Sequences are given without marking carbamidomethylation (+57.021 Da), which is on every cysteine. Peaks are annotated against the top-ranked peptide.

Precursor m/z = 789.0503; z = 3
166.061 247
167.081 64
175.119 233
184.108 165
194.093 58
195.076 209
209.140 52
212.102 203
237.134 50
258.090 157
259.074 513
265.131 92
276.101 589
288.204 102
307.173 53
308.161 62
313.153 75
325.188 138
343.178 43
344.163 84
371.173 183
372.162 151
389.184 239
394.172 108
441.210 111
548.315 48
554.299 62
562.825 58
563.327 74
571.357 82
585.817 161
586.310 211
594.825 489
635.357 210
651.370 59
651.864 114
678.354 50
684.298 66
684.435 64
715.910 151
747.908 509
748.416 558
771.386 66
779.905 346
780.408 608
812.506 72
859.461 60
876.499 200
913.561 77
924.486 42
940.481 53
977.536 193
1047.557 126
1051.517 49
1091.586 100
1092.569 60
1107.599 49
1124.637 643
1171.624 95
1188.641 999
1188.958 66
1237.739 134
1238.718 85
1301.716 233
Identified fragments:
  175.119 y1
  678.354 y5
  876.499 y7
  1047.557 y9
  166.061 b1
  265.131 b2
  394.172 b3
  441.210 b7 2+
  859.461 y7-NH3
  237.134 a2
Peptide: (fo)-HVEVQIM(ox)ADNHGNVVNLFER (prob. 35%) / anything else (prob. 65%)

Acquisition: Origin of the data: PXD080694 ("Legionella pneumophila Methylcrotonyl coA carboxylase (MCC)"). The study covers Legionella pneumophila subsp. pneumophila and Legionella pneumophila subsp. pneumophila str. Philadelphia 1. Proteolytic enzyme: trypsin. The mass spectrometer was Orbitrap Exploris 240.